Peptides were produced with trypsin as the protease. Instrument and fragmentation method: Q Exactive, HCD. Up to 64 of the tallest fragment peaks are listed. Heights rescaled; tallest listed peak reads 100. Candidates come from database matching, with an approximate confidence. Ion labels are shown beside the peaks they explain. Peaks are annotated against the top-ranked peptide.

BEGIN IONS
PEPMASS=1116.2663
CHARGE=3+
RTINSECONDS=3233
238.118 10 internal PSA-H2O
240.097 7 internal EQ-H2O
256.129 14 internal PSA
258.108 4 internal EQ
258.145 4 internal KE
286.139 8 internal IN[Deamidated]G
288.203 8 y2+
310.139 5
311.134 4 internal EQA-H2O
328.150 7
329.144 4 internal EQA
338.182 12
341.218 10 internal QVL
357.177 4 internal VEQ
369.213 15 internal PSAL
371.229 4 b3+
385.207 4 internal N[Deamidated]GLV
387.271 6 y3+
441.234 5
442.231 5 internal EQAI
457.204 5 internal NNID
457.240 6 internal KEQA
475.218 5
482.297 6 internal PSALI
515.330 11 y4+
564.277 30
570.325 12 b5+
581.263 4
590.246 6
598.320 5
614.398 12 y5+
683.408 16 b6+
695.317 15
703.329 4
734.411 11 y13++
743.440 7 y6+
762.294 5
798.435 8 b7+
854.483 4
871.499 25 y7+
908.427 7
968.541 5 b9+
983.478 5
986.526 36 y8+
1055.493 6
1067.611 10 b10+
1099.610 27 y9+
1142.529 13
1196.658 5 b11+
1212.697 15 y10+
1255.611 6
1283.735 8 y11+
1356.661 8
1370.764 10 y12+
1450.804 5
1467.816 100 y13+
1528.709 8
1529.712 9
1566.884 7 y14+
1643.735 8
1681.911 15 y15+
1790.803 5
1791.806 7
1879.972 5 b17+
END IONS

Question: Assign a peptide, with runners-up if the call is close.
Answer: IKEQAIN[Deamidated]GLVEQNNIDVPSALIDQEVQVLR (prob. 0.98)

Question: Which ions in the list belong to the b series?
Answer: b3, b5, b6, b7, b9, b10, b11 and b17.

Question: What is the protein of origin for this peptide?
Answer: Trigger factor (tig, B6EHK2), residues 285 to 314.